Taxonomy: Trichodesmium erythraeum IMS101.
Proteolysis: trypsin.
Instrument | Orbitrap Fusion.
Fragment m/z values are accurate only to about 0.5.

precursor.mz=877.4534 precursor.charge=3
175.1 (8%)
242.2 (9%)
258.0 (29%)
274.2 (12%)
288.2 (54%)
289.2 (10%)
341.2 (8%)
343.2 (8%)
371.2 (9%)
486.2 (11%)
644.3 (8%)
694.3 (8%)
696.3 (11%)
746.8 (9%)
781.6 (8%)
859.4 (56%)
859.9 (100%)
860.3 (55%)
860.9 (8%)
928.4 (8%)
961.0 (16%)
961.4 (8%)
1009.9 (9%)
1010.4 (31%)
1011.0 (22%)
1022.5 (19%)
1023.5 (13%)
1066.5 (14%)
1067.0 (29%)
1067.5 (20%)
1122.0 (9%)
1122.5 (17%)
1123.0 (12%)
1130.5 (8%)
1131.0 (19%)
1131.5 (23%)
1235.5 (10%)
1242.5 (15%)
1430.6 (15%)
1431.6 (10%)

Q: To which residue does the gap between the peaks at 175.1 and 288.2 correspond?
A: Delta = 113.1; match: leucine or isoleucine (L/I) (residue mass 113.1).

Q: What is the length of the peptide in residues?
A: The peptide is 24 residues long.

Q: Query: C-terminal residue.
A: That is arginine (R).

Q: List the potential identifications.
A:
* SGLIQIVSDPERTPDSYQIAGDIR [99%]

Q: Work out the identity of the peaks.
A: y15^2 at 859.9, y2 at 288.2, y19^2 at 1067.0, b3 at 258.0, y20^2 at 1131.0, y9 at 1022.5, b11-17 at 1122.5, y17^2 at 961.0, y9 13C at 1023.5, y18^2 at 1009.9, y13^2 at 746.8, y20-17^2 or y20-18^2 at 1122.0, b4 at 371.2, y1 at 175.1, y6 at 644.3, b8-17 at 781.6, a4 at 343.2, b7-17 at 694.3

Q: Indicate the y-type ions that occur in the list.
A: y1, y2, y6, y9, y13, y15, y17, y18, y19 and y20.

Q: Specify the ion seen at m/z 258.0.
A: m/z 258.0 represents b3, namely the first 3 residues (SGL), charge 1+.

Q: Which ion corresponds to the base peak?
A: Peak at m/z 859.9, assigned y15^2: the last 15 residues (PERTPDSYQIAGDIR), charge 2+.

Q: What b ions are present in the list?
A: b3 and b4.